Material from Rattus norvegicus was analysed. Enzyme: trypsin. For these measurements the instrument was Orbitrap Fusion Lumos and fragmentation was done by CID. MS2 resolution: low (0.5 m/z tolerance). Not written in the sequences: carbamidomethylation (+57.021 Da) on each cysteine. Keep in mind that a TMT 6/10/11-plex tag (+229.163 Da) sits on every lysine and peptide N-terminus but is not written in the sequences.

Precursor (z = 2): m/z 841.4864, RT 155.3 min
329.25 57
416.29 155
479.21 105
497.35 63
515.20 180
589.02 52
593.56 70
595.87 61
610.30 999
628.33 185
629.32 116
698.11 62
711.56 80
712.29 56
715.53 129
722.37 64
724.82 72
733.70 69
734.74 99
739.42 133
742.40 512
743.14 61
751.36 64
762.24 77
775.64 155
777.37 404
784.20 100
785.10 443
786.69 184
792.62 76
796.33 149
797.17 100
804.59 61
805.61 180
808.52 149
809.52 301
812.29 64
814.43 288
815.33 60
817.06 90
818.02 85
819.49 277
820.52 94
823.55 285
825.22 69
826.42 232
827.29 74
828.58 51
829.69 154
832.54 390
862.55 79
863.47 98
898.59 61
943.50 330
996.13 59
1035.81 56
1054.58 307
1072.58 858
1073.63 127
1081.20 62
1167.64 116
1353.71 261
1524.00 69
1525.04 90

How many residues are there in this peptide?
Number of residues: 13.

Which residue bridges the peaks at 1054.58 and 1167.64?
For a gap of 113.06, the match is leucine or isoleucine (L/I), with residue mass 113.08.

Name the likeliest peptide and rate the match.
{"VSVISVEEPPQRL": 0.99}

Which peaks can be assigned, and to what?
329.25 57 b1
416.29 155 b2 or y3
479.21 105 unassigned
497.35 63 b3-H2O
515.20 180 b3
589.02 52 unassigned
593.56 70 unassigned
595.87 61 unassigned
610.30 999 y5
628.33 185 b4
629.32 116 unassigned
698.11 62 unassigned
711.56 80 unassigned
712.29 56 unassigned
715.53 129 b5
722.37 64 y6-NH3
724.82 72 unassigned
733.70 69 unassigned
734.74 99 unassigned
739.42 133 y6
742.40 512 unassigned
743.14 61 unassigned
751.36 64 unassigned
762.24 77 unassigned
775.64 155 unassigned
777.37 404 unassigned
784.20 100 unassigned
785.10 443 unassigned
786.69 184 unassigned
792.62 76 unassigned
796.33 149 unassigned
797.17 100 unassigned
804.59 61 unassigned
805.61 180 unassigned
808.52 149 unassigned
809.52 301 unassigned
812.29 64 unassigned
814.43 288 b6
815.33 60 b6 13C
817.06 90 unassigned
818.02 85 unassigned
819.49 277 unassigned
820.52 94 unassigned
823.55 285 unassigned
825.22 69 unassigned
826.42 232 unassigned
827.29 74 unassigned
828.58 51 unassigned
829.69 154 unassigned
832.54 390 precursor-H2O++
862.55 79 unassigned
863.47 98 unassigned
898.59 61 unassigned
943.50 330 b7
996.13 59 unassigned
1035.81 56 unassigned
1054.58 307 y9
1072.58 858 b8
1073.63 127 b8 13C
1081.20 62 unassigned
1167.64 116 y10
1353.71 261 y12
1524.00 69 unassigned
1525.04 90 unassigned

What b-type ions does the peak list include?
b1, b3, b4, b5, b6, b7 and b8.

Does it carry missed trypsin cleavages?
1: after R12.

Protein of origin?
Electron transfer flavoprotein subunit beta (Etfb, Q68FU3), residues 222 to 234.

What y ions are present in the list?
y5, y6, y9, y10 and y12.